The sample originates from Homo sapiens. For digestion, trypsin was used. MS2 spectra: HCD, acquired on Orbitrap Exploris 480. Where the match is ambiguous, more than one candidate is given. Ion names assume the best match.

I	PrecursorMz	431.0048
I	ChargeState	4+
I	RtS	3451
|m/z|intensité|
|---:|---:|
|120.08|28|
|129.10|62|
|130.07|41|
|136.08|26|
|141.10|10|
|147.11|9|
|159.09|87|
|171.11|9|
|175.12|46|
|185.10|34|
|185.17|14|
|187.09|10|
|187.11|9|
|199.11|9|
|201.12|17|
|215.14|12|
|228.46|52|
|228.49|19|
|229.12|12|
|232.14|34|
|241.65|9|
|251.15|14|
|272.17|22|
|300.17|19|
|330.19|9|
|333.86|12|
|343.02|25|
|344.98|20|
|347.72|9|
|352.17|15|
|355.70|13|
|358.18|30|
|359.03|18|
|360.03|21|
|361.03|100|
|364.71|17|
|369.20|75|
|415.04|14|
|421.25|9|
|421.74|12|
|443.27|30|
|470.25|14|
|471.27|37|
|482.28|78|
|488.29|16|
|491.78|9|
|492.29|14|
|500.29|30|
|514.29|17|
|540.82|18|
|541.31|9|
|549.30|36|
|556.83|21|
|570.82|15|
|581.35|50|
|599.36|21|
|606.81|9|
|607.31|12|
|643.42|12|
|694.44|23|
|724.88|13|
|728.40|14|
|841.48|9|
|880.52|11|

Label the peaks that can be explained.
y1 at 175.12, y2 at 232.14, y3 at 369.20, y3^2 at 185.10, y4 at 482.28, y4^2 at 241.65, y5 at 581.35, y6 at 694.44, y6^2 at 347.72, y7 at 880.52, b3 at 358.18, b4 at 471.27, b5 at 599.36, b6 at 728.40, b6^2 at 364.71, b7 at 841.48, b7^2 at 421.25, b8^2 at 514.29, b9^2 at 570.82, y3-NH3 at 352.17, b6-H2O^2 at 355.70, a3 at 330.19, a4 at 443.27, int(SL) at 201.12, int(IH) at 251.15, int(LW-CO) at 272.17, int(LW) at 300.17, imm(W) at 159.09

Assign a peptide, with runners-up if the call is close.
RNSLKELWLVIHGR
Reliability: very strong